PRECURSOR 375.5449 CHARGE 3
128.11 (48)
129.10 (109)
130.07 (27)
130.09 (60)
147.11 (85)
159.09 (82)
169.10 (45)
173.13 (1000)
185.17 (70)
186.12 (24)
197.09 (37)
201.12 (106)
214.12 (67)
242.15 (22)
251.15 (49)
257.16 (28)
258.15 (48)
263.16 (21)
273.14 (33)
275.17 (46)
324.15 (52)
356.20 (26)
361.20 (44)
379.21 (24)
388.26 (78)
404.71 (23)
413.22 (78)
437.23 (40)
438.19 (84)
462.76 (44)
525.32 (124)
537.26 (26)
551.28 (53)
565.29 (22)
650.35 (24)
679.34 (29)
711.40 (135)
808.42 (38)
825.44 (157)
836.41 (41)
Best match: SLVNWHLQK
Estimated probability: 99%
Elemental formula: C52H81N15O13 | Precursor mass error: -0.8 ppm | Bonds covered: 7 of 8 | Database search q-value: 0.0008 | Organism: Trichoplusia ni
Fragment ions:
129.10	y1-18
130.09	y1-17
147.11	y1
159.09	imm. W
173.13	a2
186.12	internal VN-28
201.12	b2
214.12	internal VN
242.15	internal LQ
251.15	internal HL
257.16	y2-18
258.15	y2-17
263.16	y4^2
275.17	y2
324.15	internal WH
356.20	y5^2
379.21	internal HLQ
388.26	y3
404.71	y6-17^2
413.22	y6^2
437.23	internal WHL
438.19	internal NWH
462.76	y7^2
525.32	y4
537.26	internal VNWH
551.28	internal NWHL
565.29	internal WHLQ
711.40	y5
808.42	y6-17
825.44	y6

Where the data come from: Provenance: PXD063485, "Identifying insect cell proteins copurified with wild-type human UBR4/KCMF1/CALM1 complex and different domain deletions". Sample source (organism): Trichoplusia ni. Sample conditions: strain: High Five cells; material: purified recombinant human UBR4/KCMF1/CALM1 complex with copurified insect proteins; extract: HisTrap affinity and size-exclusion purification. Protease used: trypsin. Acquisition: HCD on Orbitrap Exploris 480.